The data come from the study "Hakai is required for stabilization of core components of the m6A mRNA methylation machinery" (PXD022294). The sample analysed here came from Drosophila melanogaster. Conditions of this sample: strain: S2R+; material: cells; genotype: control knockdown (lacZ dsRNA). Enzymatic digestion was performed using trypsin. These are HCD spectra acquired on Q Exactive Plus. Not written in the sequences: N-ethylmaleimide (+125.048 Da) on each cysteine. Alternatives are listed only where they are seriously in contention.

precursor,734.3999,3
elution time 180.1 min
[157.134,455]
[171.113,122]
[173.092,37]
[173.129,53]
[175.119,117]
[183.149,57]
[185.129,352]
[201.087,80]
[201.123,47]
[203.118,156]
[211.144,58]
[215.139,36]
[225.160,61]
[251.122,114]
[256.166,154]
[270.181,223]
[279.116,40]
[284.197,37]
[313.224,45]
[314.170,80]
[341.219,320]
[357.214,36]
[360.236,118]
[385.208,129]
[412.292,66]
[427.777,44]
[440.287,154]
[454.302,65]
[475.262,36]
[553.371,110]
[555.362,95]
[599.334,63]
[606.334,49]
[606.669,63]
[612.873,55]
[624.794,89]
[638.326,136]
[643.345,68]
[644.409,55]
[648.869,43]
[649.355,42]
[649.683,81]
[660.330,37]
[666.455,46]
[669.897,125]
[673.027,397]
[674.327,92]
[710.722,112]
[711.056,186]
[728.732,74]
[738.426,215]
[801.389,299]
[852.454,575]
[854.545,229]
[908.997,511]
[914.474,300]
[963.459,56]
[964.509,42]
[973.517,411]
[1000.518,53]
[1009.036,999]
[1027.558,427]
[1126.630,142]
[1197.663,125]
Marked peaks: 175.119 (y1 +R), 644.409 (y6), 854.545 (y8 +PL), 427.777 (y8 2+), 555.362 (y10 2+ +RV), 612.873 (y11 2+ +D), 669.897 (y12 2+ +N), 738.426 (y13 2+ +H), 852.454 (y14 2+ +C), 908.997 (y15 2+ +L), 973.517 (y16 2+ +E), 1009.036 (y17 2+ +A), 673.027 (y17 3+), 710.722 (y18 3+ +L), 185.129 (b2 +AL), 256.166 (b3 +A), 385.208 (b4 +E), 624.794 (b10 2+), 674.327 (b11 2+ +V), 964.509 (y16-H2O 2+), 1000.518 (y17-NH3 2+), 157.134 (a2), 357.214 (a4), 728.732 (p-NH3 3+), 173.092 (internal AT), 183.149 (internal PL-CO), 201.087 (internal AE), 211.144 (internal PL), 314.170 (internal LAE), 711.056 (y18 3+ M+1)
Putative IDs: {"ALAELCHNDRVPLATALLR": 0.99}
PTMs: only the fixed ones; Formula: C96H161N29O28S; Calculated mass: 2200.1787 Da; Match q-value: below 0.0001; From protein: GH13542p (vap, Q8IR23); Location: 646-664; Precursor neutral mass: 2200.178 Da